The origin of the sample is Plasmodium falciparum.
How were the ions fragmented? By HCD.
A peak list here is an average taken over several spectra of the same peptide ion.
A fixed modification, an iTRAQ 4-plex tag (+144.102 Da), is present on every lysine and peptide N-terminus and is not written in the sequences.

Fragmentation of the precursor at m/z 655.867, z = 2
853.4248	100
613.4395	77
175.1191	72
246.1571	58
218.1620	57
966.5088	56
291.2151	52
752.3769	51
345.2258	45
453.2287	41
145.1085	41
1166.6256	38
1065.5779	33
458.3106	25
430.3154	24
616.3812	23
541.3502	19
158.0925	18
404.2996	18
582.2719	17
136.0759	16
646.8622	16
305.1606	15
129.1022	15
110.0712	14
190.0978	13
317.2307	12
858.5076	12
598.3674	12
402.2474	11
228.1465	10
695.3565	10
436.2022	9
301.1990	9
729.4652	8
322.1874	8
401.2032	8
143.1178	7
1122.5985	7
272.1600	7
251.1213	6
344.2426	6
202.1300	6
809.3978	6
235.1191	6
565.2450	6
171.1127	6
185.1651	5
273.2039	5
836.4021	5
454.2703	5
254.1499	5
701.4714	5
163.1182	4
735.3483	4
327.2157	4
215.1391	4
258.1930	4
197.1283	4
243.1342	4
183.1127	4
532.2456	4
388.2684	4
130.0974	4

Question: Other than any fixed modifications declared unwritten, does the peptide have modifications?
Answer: No, none to report.

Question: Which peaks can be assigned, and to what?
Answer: 175.1191 -> y1, 322.1874 -> y2, 453.2287 -> y3, 582.2719 -> y4, 695.3565 -> y5, 752.3769 -> y6, 853.4248 -> y7, 966.5088 -> y8, 1065.5779 -> y9, 246.1571 -> b1, 345.2258 -> b2, 458.3106 -> b3, 616.3812 -> b5, 729.4652 -> b6, 858.5076 -> b7, 158.0925 -> y1-NH3, 305.1606 -> y2-NH3, 436.2022 -> y3-NH3, 565.2450 -> y4-NH3, 735.3483 -> y6-NH3, 836.4021 -> y7-NH3, 327.2157 -> b2-H2O, 541.3502 -> b4-H2O, 598.3674 -> b5-H2O, 218.1620 -> a1, 317.2307 -> a2, 430.3154 -> a3, 701.4714 -> a6, 646.8622 -> prec-H2O++, 143.1178 -> int GI-CO, 171.1127 -> int GI, 197.1283 -> int IT-H2O, 215.1391 -> int IT, 243.1342 -> int IE, 254.1499 -> int ITG-H2O, 272.1600 -> int ITG, 401.2032 -> int TGIE, 145.1085 -> intact tag

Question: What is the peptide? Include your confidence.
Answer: TVITGIEMFR
Match confidence: secure, 99%

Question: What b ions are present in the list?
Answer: b1, b2, b3, b5, b6 and b7.